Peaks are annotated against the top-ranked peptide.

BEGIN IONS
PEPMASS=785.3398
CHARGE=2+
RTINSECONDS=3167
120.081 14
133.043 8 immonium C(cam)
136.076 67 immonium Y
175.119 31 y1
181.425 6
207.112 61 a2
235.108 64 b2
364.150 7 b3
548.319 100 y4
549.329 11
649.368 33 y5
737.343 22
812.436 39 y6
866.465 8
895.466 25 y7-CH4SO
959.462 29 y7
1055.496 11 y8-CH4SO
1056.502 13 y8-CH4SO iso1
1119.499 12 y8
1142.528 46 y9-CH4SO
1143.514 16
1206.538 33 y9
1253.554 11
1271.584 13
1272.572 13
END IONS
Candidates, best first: {"YAESC[Carbamidomethyl]M[Oxidation]YTPLYR": "secure, 99%"}
Modified residues: carbamidomethylation on C5 and oxidation on M6 | Explained intensity: 83% | Backbone bonds with an ion: 8 of 11 | Protein match: Malic enzyme (LOC101249193, A0A3Q7IK00) | Location: 577-588 | Precursor neutral mass: 1568.665 Da

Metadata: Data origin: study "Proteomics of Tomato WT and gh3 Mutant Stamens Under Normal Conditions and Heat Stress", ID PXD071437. The sample was prepared from Solanum lycopersicum. Sample details: strain: Micro-Tom; material: stamens from 10 mm floral buds. The peptides result from digestion with trypsin. Data were collected on Q Exactive.